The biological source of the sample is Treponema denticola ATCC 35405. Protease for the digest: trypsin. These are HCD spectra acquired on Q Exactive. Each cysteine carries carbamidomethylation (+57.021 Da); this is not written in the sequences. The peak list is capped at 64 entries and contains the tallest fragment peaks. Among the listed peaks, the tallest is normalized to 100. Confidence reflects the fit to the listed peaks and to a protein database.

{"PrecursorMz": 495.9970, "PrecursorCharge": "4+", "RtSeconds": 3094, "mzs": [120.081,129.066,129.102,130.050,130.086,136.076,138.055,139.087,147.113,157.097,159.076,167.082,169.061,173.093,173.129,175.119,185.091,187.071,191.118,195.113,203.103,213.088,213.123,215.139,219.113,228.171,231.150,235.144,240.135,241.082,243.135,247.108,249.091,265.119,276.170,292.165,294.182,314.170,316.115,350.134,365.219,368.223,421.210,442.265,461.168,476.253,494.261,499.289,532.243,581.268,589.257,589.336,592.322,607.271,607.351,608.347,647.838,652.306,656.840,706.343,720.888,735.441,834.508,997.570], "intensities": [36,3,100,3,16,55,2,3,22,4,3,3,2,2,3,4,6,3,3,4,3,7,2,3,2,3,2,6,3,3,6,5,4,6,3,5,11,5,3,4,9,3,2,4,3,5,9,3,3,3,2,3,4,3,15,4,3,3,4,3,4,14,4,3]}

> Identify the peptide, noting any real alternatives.
#1 M(ox)TEYKEGEYVKLEAFK: very high

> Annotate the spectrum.
- 147.11: y1
- 294.18: y2
- 365.22: y3
- 494.26: y4
- 607.35: y5
- 735.44: y6
- 368.22: y6^2+
- 834.51: y7
- 997.57: y8
- 499.29: y8^2+
- 592.32: y10^2+
- 656.84: y11^2+
- 720.89: y12^2+
- 249.09: b2
- 129.10: y1-H2O
- 130.09: y1-NH3
- 276.17: y2-H2O
- 476.25: y4-H2O
- 589.34: y5-H2O
- 647.84: y11-H2O^2+
- 185.09: b2-CH4SO
- 350.13: a3
- 159.08: internal-EG-CO
- 169.06: internal-EG-H2O
- 187.07: internal-EG
- 191.12: internal-AF-CO
- 215.14: internal-LE-CO
- 219.11: internal-AF
- 228.17: internal-VK
- 243.14: internal-LE
- 292.17: internal-YK
- 314.17: internal-LEA
- 316.12: internal-EGE
- 421.21: internal-EYK
- 442.27: internal-KLEA
- 120.08: Imm-F
- 136.08: Imm-Y